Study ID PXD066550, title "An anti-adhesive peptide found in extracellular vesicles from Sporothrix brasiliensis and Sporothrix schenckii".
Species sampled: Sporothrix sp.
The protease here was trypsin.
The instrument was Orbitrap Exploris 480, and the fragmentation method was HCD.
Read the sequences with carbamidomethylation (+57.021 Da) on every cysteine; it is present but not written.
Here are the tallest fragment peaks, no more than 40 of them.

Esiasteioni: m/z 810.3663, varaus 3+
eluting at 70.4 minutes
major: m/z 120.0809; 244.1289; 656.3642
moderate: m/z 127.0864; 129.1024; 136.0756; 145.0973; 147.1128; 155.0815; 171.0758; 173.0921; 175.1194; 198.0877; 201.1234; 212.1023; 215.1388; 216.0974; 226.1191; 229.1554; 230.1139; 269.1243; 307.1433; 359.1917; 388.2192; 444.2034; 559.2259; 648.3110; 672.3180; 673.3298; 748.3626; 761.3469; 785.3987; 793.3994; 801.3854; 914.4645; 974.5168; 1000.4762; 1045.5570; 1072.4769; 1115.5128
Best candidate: none found
Measured neutral mass: 2428.077 Da